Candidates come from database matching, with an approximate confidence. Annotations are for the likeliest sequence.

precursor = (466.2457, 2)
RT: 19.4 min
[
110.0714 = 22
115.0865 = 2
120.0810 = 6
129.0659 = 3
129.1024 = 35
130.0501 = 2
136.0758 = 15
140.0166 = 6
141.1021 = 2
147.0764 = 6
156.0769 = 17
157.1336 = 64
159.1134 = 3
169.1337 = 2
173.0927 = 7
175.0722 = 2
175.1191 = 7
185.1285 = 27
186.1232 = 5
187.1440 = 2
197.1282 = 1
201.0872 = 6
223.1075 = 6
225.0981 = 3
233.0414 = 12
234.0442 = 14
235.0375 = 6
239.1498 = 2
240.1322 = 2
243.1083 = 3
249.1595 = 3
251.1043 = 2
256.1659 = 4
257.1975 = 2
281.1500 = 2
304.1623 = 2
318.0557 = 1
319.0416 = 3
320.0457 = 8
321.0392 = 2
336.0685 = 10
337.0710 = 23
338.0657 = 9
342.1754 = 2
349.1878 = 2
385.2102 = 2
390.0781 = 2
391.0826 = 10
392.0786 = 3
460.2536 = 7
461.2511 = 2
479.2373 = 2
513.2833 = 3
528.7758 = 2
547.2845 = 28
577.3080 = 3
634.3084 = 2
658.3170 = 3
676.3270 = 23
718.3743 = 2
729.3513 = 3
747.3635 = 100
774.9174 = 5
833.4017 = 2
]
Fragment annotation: 747.3635: y(7)+; 157.1336: a(2)+; 547.2845: y(5)+; 185.1285: b(2)+; 676.3270: y(6)+; 460.2536: y(4)+; 173.0927: int. AE-CO; 175.1191: y(1)+; 201.0872: int. AE; 256.1659: b(3)+; 658.3170: y(6)-H2O+; 729.3513: y(7)-H2O+; 304.1623: y(2)+; 385.2102: b(4)+
Proposed sequence: AIAESGVER
Probability: 99%
Calculated mass: 930.4771 Da | Matched intensity: 50% | Bond coverage: 6 of 8 | Organism: Homo sapiens | Precursor neutral mass: 930.477 Da | Stretches of unproven order: A1-I2, G6-V7

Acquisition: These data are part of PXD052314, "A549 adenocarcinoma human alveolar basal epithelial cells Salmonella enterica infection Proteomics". Species in the dataset: Escherichia coli and Homo sapiens. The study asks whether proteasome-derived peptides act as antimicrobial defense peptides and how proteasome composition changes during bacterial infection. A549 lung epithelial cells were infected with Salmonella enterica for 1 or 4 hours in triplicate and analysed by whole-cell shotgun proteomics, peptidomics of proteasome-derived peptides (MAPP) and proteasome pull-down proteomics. The sample: strain: A549; material: cells. No enzymatic digestion preceded the measurement of these peptides. Fragmentation was carried out by HCD, with Orbitrap Exploris 480 as the instrument.